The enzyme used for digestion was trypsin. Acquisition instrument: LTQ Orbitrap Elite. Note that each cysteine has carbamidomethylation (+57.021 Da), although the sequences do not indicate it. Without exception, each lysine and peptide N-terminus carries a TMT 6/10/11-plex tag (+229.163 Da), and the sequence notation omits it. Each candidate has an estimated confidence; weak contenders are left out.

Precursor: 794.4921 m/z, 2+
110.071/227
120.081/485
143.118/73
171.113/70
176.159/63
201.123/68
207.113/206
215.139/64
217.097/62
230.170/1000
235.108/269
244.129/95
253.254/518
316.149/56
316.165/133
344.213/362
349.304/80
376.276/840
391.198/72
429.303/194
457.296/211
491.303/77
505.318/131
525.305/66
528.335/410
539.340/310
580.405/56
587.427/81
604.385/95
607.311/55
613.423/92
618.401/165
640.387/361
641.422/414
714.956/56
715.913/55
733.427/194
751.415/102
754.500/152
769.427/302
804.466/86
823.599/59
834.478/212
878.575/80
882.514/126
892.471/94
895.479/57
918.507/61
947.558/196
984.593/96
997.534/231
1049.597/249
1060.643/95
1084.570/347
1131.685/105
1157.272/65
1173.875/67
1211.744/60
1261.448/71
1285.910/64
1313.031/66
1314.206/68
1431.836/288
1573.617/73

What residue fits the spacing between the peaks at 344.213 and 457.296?
The observed gap, 113.083, agrees with the residue mass of leucine or isoleucine (L/I), 113.084.

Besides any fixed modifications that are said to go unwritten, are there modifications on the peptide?
Modifications to report: none.

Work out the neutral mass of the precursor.
Result 1586.970 Da; calc: (m/z − 1.00728) × 2.

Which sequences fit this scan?
NIALITEIDK
Est. probability: 99%

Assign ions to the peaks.
376.276	y1
491.303	y2
604.385	y3
733.427	y4
834.478	y5
947.558	y6
1060.643	y7
1131.685	y8
344.213	b1
457.296	b2
528.335	b3
641.422	b4
754.500	b5
984.593	b7
429.303	a2
613.423	a4
230.170	intact tag

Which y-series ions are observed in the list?
y1, y2, y3, y4, y5, y6, y7 and y8.

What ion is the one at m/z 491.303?
You are looking at y2 at m/z 491.303, which corresponds to the last 2 residues (DK), charge 1+.

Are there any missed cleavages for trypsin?
None present.